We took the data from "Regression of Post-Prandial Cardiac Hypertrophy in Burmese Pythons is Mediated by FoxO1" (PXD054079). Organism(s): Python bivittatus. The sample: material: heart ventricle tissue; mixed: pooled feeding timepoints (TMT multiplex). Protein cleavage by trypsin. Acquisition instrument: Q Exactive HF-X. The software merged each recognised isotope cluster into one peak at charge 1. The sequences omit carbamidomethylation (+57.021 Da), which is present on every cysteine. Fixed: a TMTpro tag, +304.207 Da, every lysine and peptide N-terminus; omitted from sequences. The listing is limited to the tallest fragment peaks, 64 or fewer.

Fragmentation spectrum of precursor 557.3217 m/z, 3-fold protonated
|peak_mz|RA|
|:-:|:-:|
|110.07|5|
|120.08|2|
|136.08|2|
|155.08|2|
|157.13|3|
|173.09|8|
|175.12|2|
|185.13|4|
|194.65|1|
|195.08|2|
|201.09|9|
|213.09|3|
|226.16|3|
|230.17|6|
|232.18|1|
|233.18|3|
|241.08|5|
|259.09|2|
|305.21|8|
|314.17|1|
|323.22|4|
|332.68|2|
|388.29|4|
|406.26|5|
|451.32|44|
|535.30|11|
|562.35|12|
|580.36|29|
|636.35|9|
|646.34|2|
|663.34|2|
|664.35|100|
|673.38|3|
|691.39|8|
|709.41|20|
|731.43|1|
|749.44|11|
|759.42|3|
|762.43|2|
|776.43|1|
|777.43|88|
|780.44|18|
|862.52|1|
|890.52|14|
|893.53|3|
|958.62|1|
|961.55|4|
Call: TEEILAEEK
Posterior probability: 99%
Alternative assignments: none in contention
Modified residues: only the fixed ones
Molecular formula: C61[13C]14H126N12[15N]4O25
Theoretical neutral mass: 1668.9431 Da
Mass error: +0.1 ppm
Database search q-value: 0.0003
Organism: Python bivittatus
Stretches of unproven order: none
Fragment assignments:
157.13 → LA-CO internal
173.09 → AE-CO internal
185.13 → LA internal
201.09 → AE internal
226.16 → y1++
241.08 → EE-H2O internal
259.09 → EE internal
305.21 → cleaved tag
314.17 → LAE internal
406.26 → b1
451.32 → y1
535.30 → b2
562.35 → y2-H2O
580.36 → y2
636.35 → a3
646.34 → b3-H2O
664.35 → b3
691.39 → y3-H2O
709.41 → y3
749.44 → a4
759.42 → b4-H2O
762.43 → y4-H2O
777.43 → b4
780.44 → y4
862.52 → a5
890.52 → b5
893.53 → y5
961.55 → b6